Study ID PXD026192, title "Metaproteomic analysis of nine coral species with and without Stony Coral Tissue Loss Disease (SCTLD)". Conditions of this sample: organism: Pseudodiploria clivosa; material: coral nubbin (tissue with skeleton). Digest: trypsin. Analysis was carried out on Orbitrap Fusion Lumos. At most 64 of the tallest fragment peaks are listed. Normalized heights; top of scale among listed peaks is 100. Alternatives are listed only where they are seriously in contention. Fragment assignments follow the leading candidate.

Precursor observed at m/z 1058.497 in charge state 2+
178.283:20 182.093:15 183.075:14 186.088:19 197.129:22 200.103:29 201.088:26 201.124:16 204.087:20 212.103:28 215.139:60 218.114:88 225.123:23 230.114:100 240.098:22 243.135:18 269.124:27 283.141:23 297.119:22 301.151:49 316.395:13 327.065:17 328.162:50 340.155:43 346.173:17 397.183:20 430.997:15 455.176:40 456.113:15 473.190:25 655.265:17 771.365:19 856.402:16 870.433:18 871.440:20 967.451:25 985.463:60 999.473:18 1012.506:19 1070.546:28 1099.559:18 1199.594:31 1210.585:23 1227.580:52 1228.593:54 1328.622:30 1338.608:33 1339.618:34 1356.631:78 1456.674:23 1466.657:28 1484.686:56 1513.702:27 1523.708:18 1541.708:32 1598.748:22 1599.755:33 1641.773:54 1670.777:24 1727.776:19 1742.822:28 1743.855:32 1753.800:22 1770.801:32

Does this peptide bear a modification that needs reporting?
No.

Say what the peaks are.
218.114  y2 +AQ
346.173  y3 +Q
243.135  b2 +EL
473.190  b4 +DD
985.463  b8
1227.580  b10 +LE
1356.631  b11 +E
1484.686  b12 +Q
1541.708  b13 +G
771.365  b13++
1598.748  b14 +G
1770.801  b16 +AT
200.103  y2-H2O
201.088  y2-NH3
328.162  y3-H2O
1513.702  y14-NH3
225.123  b2-H2O
340.155  b3-H2O
455.176  b4-H2O
967.451  b8-H2O
1338.608  b11-H2O
1339.618  b11-NH3
1523.708  b13-H2O
1753.800  b16-NH3
215.139  a2
1199.594  a10
1742.822  a16
186.088  int. QG
212.103  int. TQ-H2O
230.114  int. TQ
283.141  int. ATQ-H2O
301.151  int. ATQ
1228.593  b10 13C
1599.755  b14 13C

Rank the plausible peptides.
ELDDLNERLEEQGGATQAQ
P(correct): 0.99